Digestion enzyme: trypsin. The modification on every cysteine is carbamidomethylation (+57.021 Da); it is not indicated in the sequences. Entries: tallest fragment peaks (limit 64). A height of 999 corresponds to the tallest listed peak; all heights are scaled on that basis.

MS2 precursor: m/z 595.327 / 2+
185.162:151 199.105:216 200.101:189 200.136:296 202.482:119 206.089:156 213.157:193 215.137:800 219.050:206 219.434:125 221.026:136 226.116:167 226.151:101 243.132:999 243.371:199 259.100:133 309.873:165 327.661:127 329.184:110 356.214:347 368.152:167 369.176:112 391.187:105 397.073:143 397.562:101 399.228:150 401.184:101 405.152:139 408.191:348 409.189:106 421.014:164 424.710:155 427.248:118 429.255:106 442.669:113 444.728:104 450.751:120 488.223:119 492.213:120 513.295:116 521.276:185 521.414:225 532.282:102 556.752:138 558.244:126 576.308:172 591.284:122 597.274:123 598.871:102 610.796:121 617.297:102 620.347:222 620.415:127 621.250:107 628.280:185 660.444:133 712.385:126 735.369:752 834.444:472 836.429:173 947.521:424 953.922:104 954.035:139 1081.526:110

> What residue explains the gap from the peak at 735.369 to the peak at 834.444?
A residue mass of 99.068, that of valine (V), matches the observed gap of 99.075.

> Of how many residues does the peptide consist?
Residue count: 10.

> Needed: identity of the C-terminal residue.
That is lysine (K).

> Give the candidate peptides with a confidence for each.
1) IELVDVLCTK (high, 99%)

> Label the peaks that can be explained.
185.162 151 n/a
199.105 216 n/a
200.101 189 n/a
200.136 296 n/a
202.482 119 n/a
206.089 156 n/a
213.157 193 n/a
215.137 800 a_2
219.050 206 n/a
219.434 125 n/a
221.026 136 n/a
226.116 167 n/a
226.151 101 n/a
243.132 999 b_2
243.371 199 n/a
259.100 133 n/a
309.873 165 n/a
327.661 127 n/a
329.184 110 n/a
356.214 347 b_3
368.152 167 n/a
369.176 112 n/a
391.187 105 n/a
397.073 143 n/a
397.562 101 n/a
399.228 150 n/a
401.184 101 n/a
405.152 139 n/a
408.191 348 y_3
409.189 106 y_3 M+1
421.014 164 n/a
424.710 155 n/a
427.248 118 internal LVDV
429.255 106 n/a
442.669 113 n/a
444.728 104 n/a
450.751 120 n/a
488.223 119 internal DVLC
492.213 120 n/a
513.295 116 n/a
521.276 185 y_4
521.414 225 n/a
532.282 102 n/a
556.752 138 n/a
558.244 126 n/a
576.308 172 n/a
591.284 122 n/a
597.274 123 n/a
598.871 102 n/a
610.796 121 n/a
617.297 102 n/a
620.347 222 y_5
620.415 127 n/a
621.250 107 n/a
628.280 185 n/a
660.444 133 n/a
712.385 126 n/a
735.369 752 y_6
834.444 472 y_7
836.429 173 n/a
947.521 424 y_8
953.922 104 n/a
954.035 139 n/a
1081.526 110 n/a

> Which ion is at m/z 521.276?
m/z 521.276, ion y_4, the last 4 residues (LCTK), charge 1+.

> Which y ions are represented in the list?
y3, y4, y5, y6, y7 and y8.